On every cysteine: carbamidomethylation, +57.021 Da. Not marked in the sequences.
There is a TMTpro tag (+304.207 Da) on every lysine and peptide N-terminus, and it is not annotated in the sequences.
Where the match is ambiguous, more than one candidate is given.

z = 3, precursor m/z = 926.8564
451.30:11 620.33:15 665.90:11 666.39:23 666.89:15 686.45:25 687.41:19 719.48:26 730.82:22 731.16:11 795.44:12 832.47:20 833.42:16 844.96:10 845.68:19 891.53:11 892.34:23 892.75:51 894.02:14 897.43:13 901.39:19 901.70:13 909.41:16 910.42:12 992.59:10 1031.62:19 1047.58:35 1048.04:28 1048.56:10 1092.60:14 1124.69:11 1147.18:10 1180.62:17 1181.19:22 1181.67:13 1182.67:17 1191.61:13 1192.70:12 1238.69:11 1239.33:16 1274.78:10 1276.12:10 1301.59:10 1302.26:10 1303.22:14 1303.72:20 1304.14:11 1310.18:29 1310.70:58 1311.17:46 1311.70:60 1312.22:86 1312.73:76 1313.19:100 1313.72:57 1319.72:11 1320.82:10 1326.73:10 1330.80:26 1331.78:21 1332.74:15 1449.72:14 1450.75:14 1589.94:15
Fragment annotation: 686.45 (y6); 1330.80 (y9 +PKD); 666.39 (y9^2+); 730.82 (y10^2+ +E); 795.44 (y11^2+ +E); 844.96 (y12^2+ +V); 894.02 (y13^2+ +V); 1180.62 (y18^2+); 620.33 (b3 +DLS); 719.48 (b4 +V); 832.47 (b5 +I); 992.59 (b6 +C); 1319.72 (b9 +VVE); 1238.69 (b17^2+); 1303.22 (b18^2+ +E); 1320.82 (b9 isotope); 1331.78 (y9 isotope)
Assignment: DLSVICVVEEPKDVVAIER [99%]
Modifications: only the fixed ones
Chemical formula: C110[13C]14H210N26[15N]4O38S
Monoisotopic mass: 2777.5494 Da
Intensity explained: 20%
Bond coverage: 12 of 18
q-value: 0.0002
Protein match: Recombination protein RecR (recR, A0A291QCF3)
Position in protein: 77-95
Precursor neutral mass: 2777.547 Da
Residues the ladder does not order: L2-S3, P11-D13, V14-I17

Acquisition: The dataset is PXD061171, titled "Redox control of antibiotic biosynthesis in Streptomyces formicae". The sample material stems from Streptomyces formicae. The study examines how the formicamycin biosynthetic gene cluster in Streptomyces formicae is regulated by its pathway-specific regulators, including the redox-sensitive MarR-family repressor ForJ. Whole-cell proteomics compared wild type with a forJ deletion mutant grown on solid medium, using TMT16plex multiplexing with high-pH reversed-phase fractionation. Experimental condition: material: whole-cell biomass; medium: SFM agar; time: 5 days growth. Proteolysis: trypsin. Recorded with CID fragmentation (instrument: Orbitrap Eclipse). Expect fragment mass errors of up to 0.5 m/z.